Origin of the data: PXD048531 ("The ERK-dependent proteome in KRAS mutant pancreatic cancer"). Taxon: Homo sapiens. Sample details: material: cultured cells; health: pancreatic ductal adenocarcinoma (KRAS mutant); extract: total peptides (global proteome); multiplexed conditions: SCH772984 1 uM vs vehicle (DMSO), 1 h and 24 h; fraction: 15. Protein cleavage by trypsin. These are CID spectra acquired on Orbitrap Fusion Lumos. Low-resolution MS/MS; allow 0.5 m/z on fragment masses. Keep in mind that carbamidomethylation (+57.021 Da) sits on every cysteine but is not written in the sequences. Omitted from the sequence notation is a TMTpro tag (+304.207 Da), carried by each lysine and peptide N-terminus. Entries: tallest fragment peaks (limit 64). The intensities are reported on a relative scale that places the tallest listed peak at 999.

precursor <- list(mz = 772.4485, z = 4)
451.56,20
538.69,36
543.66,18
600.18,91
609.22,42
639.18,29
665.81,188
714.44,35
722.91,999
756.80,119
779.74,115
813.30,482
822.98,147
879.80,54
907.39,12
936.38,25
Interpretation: NAAQELATLLLSLPAPASVQQQSK [0.90]
PTMs: only the fixed ones
Elemental formula: C124[13C]14H234N32[15N]4O42
Calculated monoisotopic mass: 3085.7632 Da
Share of listed intensity explained: 77%
Source protein: E3 ubiquitin-protein ligase UBR4 (UBR4, Q5T4S7)
Residues: 2503-2526
Organism: Homo sapiens
Fragment annotation: y9++ = 639.18; y11++ = 722.91; y12++ = 779.74; y13++ = 822.98; y14++ = 879.80; y15++ = 936.38; b13-H2O++ = 813.30